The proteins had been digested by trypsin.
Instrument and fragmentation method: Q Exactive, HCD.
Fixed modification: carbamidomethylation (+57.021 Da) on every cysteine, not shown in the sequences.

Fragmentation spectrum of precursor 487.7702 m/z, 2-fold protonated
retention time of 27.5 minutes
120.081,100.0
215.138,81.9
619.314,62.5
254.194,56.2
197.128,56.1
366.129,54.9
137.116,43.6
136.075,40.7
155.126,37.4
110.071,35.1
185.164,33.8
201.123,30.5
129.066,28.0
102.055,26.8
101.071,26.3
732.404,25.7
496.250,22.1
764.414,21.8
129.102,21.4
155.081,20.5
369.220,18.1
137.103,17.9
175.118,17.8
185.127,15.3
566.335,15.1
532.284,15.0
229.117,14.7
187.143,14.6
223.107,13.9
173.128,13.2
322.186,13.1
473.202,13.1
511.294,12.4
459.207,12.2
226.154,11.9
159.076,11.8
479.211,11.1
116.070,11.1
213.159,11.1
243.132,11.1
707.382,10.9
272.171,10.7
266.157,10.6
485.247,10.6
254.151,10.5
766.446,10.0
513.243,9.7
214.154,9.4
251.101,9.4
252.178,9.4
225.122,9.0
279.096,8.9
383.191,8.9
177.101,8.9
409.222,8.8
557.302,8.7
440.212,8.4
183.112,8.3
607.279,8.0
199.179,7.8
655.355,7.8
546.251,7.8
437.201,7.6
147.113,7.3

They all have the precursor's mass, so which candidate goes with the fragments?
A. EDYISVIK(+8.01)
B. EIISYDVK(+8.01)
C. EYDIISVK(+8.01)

B.

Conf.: 99%
Peak labels: y1+ 155.126, y2+ 254.194, y3+ 369.220, y4+ 532.284, y5+ 619.314, y6+ 732.404, b2+ 243.132, y1-H2O+ 137.116, b2-H2O+ 225.122, a1+ 102.055, a2+ 215.138, int SYD 366.129, int ISYD 479.211, imm(Y) 136.075